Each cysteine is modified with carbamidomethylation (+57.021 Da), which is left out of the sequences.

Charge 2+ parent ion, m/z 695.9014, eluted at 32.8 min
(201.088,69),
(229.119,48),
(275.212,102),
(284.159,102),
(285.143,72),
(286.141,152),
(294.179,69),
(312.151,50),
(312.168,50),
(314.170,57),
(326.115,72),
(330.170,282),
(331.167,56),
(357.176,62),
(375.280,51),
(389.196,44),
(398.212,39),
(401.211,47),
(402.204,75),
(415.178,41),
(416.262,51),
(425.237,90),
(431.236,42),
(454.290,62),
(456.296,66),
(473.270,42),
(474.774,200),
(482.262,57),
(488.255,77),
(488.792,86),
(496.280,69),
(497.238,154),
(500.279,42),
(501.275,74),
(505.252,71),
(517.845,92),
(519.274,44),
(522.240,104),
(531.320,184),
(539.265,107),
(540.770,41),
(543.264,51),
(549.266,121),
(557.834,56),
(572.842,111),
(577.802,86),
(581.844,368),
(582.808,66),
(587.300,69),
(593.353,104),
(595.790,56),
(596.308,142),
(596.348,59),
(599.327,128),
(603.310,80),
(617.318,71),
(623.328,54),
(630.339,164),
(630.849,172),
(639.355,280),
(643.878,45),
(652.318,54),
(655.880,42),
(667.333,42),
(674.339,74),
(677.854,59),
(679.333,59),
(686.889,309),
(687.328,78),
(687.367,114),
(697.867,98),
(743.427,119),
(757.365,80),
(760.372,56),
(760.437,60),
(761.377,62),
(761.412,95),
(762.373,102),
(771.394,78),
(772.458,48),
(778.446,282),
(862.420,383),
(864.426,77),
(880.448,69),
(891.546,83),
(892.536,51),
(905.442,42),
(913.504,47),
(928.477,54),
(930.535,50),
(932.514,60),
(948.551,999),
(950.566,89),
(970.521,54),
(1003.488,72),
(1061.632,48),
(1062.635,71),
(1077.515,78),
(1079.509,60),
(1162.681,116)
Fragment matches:
  275.212 y2 +KK
  778.446 y6
  891.546 y7 +I
  948.551 y8 +G
  474.774 y8++
  1061.632 y9 +I
  531.320 y9++
  1162.681 y10 +T
  581.844 y10++
  639.355 y11++ +D
  229.119 b2 +ID
  330.170 b3 +T
  500.279 b5 +IG
  760.437 y6-H2O
  761.412 y6-NH3
  930.535 y8-H2O
  572.842 y10-H2O++
  630.849 y11-NH3++
  312.151 b3-H2O
  425.237 b4-H2O
  482.262 b5-H2O
  686.889 parent-H2O++
Possible sequences:
1) IDTIGIQEFVKK, secure, 99%
PTMs: none; Formula: C64H107N15O19; Calculated monoisotopic mass: 1389.7868 Da; Error: +1.1 ppm; Bonds covered: 7 of 11; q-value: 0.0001

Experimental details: The sample was taken from Flavobacterium sp. F52. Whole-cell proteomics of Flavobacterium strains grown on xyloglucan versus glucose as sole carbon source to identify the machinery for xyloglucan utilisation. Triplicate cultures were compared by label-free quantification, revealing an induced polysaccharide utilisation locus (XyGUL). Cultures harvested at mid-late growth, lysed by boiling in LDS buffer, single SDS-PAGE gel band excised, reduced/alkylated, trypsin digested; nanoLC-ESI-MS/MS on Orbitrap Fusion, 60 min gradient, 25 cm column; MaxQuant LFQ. Enzymatic digestion was performed using trypsin. Instrument = Orbitrap Fusion.